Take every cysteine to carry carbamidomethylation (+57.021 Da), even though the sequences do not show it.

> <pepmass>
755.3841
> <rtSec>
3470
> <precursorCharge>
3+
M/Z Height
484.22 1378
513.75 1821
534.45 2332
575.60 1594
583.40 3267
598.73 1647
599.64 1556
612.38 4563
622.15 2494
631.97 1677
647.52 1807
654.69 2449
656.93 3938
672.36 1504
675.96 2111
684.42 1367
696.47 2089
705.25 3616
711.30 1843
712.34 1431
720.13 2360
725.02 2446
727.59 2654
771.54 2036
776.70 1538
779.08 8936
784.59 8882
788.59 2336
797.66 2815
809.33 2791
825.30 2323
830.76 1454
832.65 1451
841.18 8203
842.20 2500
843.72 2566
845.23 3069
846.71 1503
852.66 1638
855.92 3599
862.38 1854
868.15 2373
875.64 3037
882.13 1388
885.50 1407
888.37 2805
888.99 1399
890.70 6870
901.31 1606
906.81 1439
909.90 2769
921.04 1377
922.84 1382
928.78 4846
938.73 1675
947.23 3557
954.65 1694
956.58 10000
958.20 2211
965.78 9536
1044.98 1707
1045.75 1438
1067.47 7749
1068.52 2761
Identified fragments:
y5: 622.15
y10: 1067.47
y10++: 534.45
y11++: 612.38
y12++: 705.25
y14++: 784.59
y15++: 841.18
y16++: 890.70
y17++: 947.23
b5: 484.22
b6: 583.40
b7: 696.47
b12++: 647.52
b13++: 675.96
b18++: 928.78
b20++: 1044.98
y10 13C: 1068.52
Putative peptide: GDVVIVLTGWRPGSGFTNTMR as its M+1 isotope
Estimated probability: 85%
Elemental formula: C100H159N29O29S
Matched intensity: 37%
Backbone bonds with an ion: 12 of 20
Precursor neutral mass: 2263.130 Da (M+1 peak)
Stretches of unproven order: G1-V4, T8-G9, S14-F16, T17-N18, T19-M20

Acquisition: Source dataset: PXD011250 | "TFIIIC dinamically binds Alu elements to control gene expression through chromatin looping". The origin of the sample is Homo sapiens. The study examines how the RNA polymerase III factor TFIIIC binds Alu elements and shapes long-range chromatin contacts that control cell-cycle gene expression, notably during serum starvation. Chromatin immunoprecipitation of the TFIIIC subunit GTF3C2 (with rabbit IgG as control) from human breast cancer cells was followed by mass spectrometry to identify co-bound proteins. Conditions of this sample: extract: chromatin immunoprecipitation, on-bead tryptic digest. Digestion: trypsin. Instrument: LTQ Orbitrap Velos; fragmentation: CID. Fragment m/z values are accurate only to about 0.5.